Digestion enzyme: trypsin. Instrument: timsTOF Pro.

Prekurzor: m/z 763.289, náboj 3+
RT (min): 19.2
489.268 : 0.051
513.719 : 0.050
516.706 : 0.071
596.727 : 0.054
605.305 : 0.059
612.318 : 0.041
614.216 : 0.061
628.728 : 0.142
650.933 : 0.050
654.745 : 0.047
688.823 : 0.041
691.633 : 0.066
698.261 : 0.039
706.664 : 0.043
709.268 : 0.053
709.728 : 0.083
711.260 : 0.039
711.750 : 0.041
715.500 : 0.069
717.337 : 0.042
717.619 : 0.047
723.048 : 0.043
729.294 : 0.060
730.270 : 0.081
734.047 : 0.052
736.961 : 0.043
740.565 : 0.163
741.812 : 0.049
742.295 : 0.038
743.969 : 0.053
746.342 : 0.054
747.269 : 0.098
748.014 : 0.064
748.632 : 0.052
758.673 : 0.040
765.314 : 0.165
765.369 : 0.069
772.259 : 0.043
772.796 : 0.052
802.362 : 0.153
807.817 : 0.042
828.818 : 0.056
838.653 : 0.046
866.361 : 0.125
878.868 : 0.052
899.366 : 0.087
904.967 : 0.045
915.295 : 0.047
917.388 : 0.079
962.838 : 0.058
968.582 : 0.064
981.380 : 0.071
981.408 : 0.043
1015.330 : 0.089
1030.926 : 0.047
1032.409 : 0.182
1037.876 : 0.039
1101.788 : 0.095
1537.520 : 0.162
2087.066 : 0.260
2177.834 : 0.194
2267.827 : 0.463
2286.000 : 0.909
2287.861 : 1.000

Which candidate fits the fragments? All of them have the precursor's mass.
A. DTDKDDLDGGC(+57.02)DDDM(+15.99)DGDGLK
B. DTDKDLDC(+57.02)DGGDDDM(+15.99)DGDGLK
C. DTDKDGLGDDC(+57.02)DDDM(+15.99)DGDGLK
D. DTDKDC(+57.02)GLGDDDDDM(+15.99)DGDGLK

The answer is C. A count of matched b and y ions gives 9 for A, 6 for B, 13 for C and 6 for D.

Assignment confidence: confident
Annotated peaks:
m/z 489.268: y_5
m/z 516.706: b_10^2+
m/z 596.727: b_11^2+
m/z 628.728: y_11^2+
m/z 711.750: b_13^2+
m/z 772.259: y_14^2+
m/z 802.362: b_8
m/z 828.818: y_15^2+
m/z 866.361: y_8
m/z 899.366: b_9-H2O
m/z 917.388: b_9
m/z 981.380: y_9
m/z 1032.409: b_10
m/z 1537.520: b_14
m/z 2287.861: prec